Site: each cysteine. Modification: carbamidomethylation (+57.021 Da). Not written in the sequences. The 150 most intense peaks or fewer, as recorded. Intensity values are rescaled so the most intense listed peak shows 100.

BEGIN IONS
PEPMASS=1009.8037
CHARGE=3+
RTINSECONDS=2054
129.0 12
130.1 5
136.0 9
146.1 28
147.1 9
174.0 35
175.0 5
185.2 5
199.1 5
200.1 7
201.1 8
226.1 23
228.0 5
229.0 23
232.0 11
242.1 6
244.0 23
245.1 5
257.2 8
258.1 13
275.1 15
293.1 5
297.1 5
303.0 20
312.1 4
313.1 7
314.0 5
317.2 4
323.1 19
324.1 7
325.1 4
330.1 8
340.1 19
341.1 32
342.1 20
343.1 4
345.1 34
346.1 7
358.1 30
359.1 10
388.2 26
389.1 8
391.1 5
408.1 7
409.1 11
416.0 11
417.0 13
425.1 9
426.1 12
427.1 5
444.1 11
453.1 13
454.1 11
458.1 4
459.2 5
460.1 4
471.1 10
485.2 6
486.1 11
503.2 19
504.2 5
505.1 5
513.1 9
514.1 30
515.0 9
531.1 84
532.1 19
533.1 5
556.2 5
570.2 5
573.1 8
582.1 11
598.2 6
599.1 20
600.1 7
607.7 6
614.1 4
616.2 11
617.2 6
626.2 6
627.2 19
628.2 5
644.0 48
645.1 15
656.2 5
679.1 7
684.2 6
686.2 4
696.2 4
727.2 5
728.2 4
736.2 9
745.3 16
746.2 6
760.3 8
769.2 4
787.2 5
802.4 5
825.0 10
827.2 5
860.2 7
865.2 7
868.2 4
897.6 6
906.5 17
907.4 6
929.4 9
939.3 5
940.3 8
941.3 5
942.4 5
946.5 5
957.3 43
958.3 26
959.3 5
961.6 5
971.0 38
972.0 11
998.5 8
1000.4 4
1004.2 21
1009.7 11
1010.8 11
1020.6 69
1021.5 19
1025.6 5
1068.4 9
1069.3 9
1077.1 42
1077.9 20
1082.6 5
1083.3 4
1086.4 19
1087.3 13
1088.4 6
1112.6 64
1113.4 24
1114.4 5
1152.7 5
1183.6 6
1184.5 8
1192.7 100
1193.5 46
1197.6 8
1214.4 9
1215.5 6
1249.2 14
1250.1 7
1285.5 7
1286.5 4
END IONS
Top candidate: [Acetyl]-MENNICAIVEYEYAAKEPDELDLQK - secure
Mods: acetylation on the N-terminus
Chemical formula: C131H203N31O47S2
Calculated mass: 3026.3889 Da
Cleavages seen: 22 of 24
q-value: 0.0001
Ion assignments:
147.1: y1
275.1: y2
388.2: y3
503.2: y4
745.3: y6
957.3: y8
1086.4: y9
1214.4: y10
1285.5: y11
453.1: y12+++
760.3: y13++
825.0: y14++
906.5: y15++
971.0: y16++
1020.6: y17++
1077.1: y18++
1112.6: y19++
1192.7: y20++
1249.2: y21++
174.0: b1
303.0: b2
417.0: b3
531.1: b4
129.0: y1-H2O
258.1: y2-NH3
485.2: y4-H2O
940.3: y8-NH3
513.1: b4-H2O
514.1: b4-NH3
626.2: b5-H2O
627.2: b5-NH3
787.2: b6-NH3
146.1: a1
616.2: y5 or a5
1197.6: y10-NH3 or b20-H2O++
136.0: imm(Y)
504.2: y4 M+1
515.0: b4-NH3 M+1
532.1: b4 M+1
628.2: b5-NH3 M+1
746.2: y6 M+1
941.3: y8-NH3 M+1
958.3: y8 M+1
1215.5: y10 M+1
1286.5: y11 M+1

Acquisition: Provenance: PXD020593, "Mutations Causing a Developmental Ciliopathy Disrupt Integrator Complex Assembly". Organisms in this study: Drosophila melanogaster and Homo sapiens. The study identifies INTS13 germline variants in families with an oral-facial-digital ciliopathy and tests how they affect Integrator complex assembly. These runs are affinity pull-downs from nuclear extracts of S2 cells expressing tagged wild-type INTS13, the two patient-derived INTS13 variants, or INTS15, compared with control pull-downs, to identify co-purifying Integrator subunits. Conditions of this sample: strain: S2. The proteins were cleaved with trypsin. Data acquired on Orbitrap Fusion. MS2 resolution: low (0.5 m/z tolerance).